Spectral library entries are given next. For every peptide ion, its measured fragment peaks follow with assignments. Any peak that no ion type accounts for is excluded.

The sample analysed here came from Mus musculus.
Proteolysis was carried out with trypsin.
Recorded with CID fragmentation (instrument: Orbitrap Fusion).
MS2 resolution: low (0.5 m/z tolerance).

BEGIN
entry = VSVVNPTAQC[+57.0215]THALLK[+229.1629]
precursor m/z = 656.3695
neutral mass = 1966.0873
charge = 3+
|Product m/z|height|Ion|
|:-:|:-:|:-:|
|268.34|64|b3-H2O|
|286.35|34|b3|
|357.40|34|a4|
|376.41|42|y1|
|385.39|44|b4|
|481.37|40|b5-H2O|
|482.39|47|b5-NH3|
|483.35|17|b5-NH3 isotope|
|489.54|45|y2|
|499.36|70|b5|
|500.46|23|b5 isotope|
|536.39|24|y7++|
|594.76|105|y14+++|
|635.96|70|y9++|
|686.68|46|y10++|
|735.35|999|y11++|
|792.38|668|y12++|
|841.94|253|y13++|
|891.06|26|y14++|
END
Assignment confidence: almost certain

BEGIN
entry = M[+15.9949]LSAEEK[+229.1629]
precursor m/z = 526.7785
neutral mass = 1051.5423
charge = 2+
|Product m/z|height|Ion|
|:-:|:-:|:-:|
|233.33|325|a2|
|261.25|570|b2|
|348.30|199|b3|
|376.45|555|y1|
|377.46|73|y1 isotope|
|401.31|182|b4-H2O|
|402.46|39|b4-H2O isotope|
|419.30|139|b4|
|420.31|33|b4 isotope|
|505.39|754|y2|
|506.44|186|y2 isotope|
|517.99|999|precursor-H2O++|
|548.28|284|b5|
|549.31|74|b5 isotope|
|634.42|495|y3|
|635.40|125|y3 isotope|
|677.31|195|b6|
|678.34|33|b6 isotope|
|705.41|556|y4|
|706.52|206|y4 isotope|
|792.45|814|y5|
|793.49|275|y5 isotope|
END
Assignment confidence: almost certain